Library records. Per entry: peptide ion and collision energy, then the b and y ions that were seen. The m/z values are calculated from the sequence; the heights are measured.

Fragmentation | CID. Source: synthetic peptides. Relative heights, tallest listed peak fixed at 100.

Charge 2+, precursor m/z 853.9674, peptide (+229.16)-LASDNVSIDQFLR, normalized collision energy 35
343.25  15% "b1"; 396.22  4% "y6 2+"; 414.29  12% "b2"; 435.27  4% "y3"; 501.32  6% "b3"; 546.30  12% "y9 2+";
563.33  100% "y4"; 616.35  67% "b4"; 678.36  6% "y5"; 730.39  15% "b5"; 791.44  4% "y6"; 829.46  25% "b6";
878.47  17% "y7"; 916.49  10% "b7"; 977.54  6% "y8"; 1029.58  8% "b8"; 1091.58  65% "y9"; 1144.60  92% "b9";
1206.61  6% "y10"; 1272.66  6% "b10"; 1293.64  19% "y11"; 1364.68  31% "y12"; 1419.73  6% "b11"; 1532.82  8% "b12"

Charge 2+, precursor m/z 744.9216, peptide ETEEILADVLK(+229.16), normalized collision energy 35
231.10  3% "b2"; 360.14  4% "b3"; 376.28  100% "y1"; 444.29  7% "y6 2+"; 489.36  93% "y2"; 588.43  29% "y3";
602.27  13% "b5"; 629.88  8% "y9 2+"; 680.40  28% "y10 2+"; 703.46  59% "y4"; 715.35  34% "b6"; 774.49  49% "y5";
786.39  25% "b7"; 887.58  39% "y6"; 901.41  21% "b8"; 1000.66  68% "y7"; 1113.57  58% "b10"; 1129.70  3% "y8";
1258.75  11% "y9"; 1359.79  3% "y10"

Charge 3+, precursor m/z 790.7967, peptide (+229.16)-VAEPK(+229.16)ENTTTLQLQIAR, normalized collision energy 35
329.24  11% "b1"; 359.24  1% "y3"; 400.28  9% "b2"; 487.30  4% "y4"; 492.32  8% "b5 2+"; 529.32  27% "b3";
556.84  11% "b6 2+"; 600.38  7% "y5"; 613.86  11% "b7 2+"; 664.38  6% "b8 2+"; 714.91  10% "b9 2+"; 728.44  7% "y6";
765.43  13% "b10 2+"; 821.97  11% "b11 2+"; 841.53  7% "y7"; 873.01  3% "y13 2+"; 886.00  36% "b12 2+"; 921.54  100% "y14 2+";
942.57  24% "y8"; 986.06  11% "y15 2+"; 1006.58  22% "b14 2+"; 1021.58  47% "y16 2+"; 1043.62  10% "y9"; 1063.12  6% "b15 2+";
1098.64  20% "b16 2+"; 1112.67  1% "b6"; 1144.67  6% "y10"; 1258.71  9% "y11"; 1387.75  4% "y12"

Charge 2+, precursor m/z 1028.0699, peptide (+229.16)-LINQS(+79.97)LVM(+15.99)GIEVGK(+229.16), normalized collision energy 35
343.25  1% "b1"; 376.28  13% "y1"; 433.30  26% "y2"; 456.34  2% "b2"; 489.78  1% "y7 2+"; 532.37  2% "y3";
570.38  2% "b3"; 661.41  3% "y4"; 698.44  3% "b4"; 774.49  2% "y5"; 800.40  2% "y12 2+"; 831.51  2% "y6";
856.95  2% "y13 2+"; 865.44  1% "b5"; 978.52  100% "b6"; 1077.59  4% "b7"; 1190.70  3% "y9"; 1224.63  1% "b8";
1281.65  1% "b9"; 1394.73  2% "b10"; 1679.86  1% "b13"

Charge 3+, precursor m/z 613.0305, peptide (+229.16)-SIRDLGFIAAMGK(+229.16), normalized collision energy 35
282.67  2% "y3 2+"; 293.70  3% "b3 2+"; 317.20  2% "b1"; 351.21  21% "b4 2+"; 376.28  11% "y1"; 407.75  2% "b5 2+";
430.29  2% "b2"; 433.30  66% "y2"; 436.26  5% "b6 2+"; 509.80  25% "b7 2+"; 564.34  53% "y3"; 566.34  63% "b8 2+";
586.39  2% "b3"; 601.86  68% "b9 2+"; 635.37  42% "y4"; 637.38  100% "b10 2+"; 701.41  3% "b4"; 702.90  38% "b11 2+";
704.40  9% "y11 2+"; 706.41  43% "y5"; 731.41  9% "b12 2+"; 760.94  3% "y12 2+"; 814.50  1% "b5"; 819.50  7% "y6";
871.52  2% "b6"; 966.56  1% "y7"; 1018.59  11% "b7"; 1023.59  1% "y8"; 1131.67  5% "b8"; 1136.67  5% "y9";
1202.71  3% "b9"; 1273.75  4% "b10"

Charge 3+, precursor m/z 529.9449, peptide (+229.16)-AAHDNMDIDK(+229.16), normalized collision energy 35
246.15  2% "y2 2+"; 255.16  3% "b3 2+"; 301.21  1% "b1"; 312.67  6% "b4 2+"; 369.69  30% "b5 2+"; 372.24  3% "b2";
376.28  16% "y1"; 435.21  18% "b6 2+"; 482.75  2% "y6 2+"; 491.30  39% "y2"; 492.72  100% "b7 2+"; 509.30  7% "b3";
540.27  1% "y7 2+"; 549.27  15% "b8 2+"; 604.39  24% "y3"; 606.78  14% "b9 2+"; 608.80  1% "y8 2+"; 624.33  4% "b4";
719.41  20% "y4"; 738.37  1% "b5"; 850.45  4% "y5"; 964.50  1% "y6"

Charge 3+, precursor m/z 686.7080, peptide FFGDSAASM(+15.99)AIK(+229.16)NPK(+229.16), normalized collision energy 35
295.14  6% "b2"; 352.17  3% "b3"; 376.28  41% "y1"; 467.19  8% "b4"; 472.82  39% "y4 2+"; 473.33  100% "y2";
529.36  21% "y5 2+"; 554.22  9% "b5"; 564.88  26% "y6 2+"; 587.37  35% "y3"; 625.26  14% "b6"; 638.40  23% "y7 2+";
696.30  5% "b7"; 717.43  53% "y9 2+"; 736.38  38% "b12 2+"; 752.95  26% "y10 2+"; 783.33  12% "b8"; 793.40  62% "b13 2+";
796.47  41% "y11 2+"; 841.92  9% "b14 2+"; 853.98  12% "y12 2+"; 882.49  68% "y13 2+"; 930.37  5% "b9"; 944.63  6% "y4";
956.02  6% "y14 2+"; 1001.40  5% "b10"; 1114.49  6% "b11"

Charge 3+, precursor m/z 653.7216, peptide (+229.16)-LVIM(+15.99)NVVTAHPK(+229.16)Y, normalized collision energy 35
387.23  11% "y4 2+"; 442.32  7% "b2"; 473.27  7% "y6 2+"; 539.34  7% "y2"; 555.41  14% "b3"; 572.34  11% "y8 2+";
636.39  100% "y3"; 662.39  7% "b10 2+"; 702.44  7% "b4"; 710.91  4% "b11 2+"; 773.45  18% "y4"; 816.49  14% "b5";
844.49  7% "y5"; 915.55  11% "b6"; 945.54  14% "y6"; 1014.62  7% "b7"; 1044.60  7% "y7"; 1186.71  7% "b9"